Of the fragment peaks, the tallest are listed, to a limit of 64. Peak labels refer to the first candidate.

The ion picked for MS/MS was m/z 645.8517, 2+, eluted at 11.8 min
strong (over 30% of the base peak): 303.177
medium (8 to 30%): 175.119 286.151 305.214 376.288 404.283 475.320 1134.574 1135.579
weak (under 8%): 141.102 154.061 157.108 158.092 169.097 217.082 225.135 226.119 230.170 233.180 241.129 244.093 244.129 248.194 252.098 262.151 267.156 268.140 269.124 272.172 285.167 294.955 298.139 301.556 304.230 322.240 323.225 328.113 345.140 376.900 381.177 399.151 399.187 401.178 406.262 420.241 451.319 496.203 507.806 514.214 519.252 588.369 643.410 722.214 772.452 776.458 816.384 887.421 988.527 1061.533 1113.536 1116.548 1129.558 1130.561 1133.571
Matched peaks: y1 175.119, y2 303.177, y4 519.252, y7 816.384, y8 887.421, b1 404.283, b2 475.320, b4 643.410, b5 772.452, b7 988.527, y1-H2O 157.108, y1-NH3 158.092, y2-H2O 285.167, y2-NH3 286.151, y3-NH3 401.178, a1 376.288, AP-CO internal 141.102, AP internal 169.097, TD internal 217.082, DQ internal 244.093, PAE internal 298.139, TDQ internal 345.140, PAET internal 399.187, PAETD internal 514.214, tag ion 305.214
Putative peptide: (tmtpro)-VAPAETDQR 99%
Modified residues: a TMTpro tag on the N-terminus
Elemental formula: C48[13C]7H92N14[15N]2O19
Theoretical neutral mass: 1289.6900 Da
Mass error: -0.9 ppm
Matched intensity: 71%
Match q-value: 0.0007
From protein: DNA-binding protein SATB (Satb2, A6IP31)
Precursor neutral mass: 1289.689 Da
Residues whose order the peaks leave open: P3-A4, T6-D7

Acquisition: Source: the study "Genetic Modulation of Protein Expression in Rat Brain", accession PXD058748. The sample is from Rattus norvegicus. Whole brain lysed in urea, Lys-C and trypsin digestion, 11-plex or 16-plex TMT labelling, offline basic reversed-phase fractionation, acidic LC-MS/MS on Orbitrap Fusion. Sample details: material: whole brain. Digested with trypsin. The measurements used Orbitrap Fusion as the mass spectrometer and HCD for fragmentation.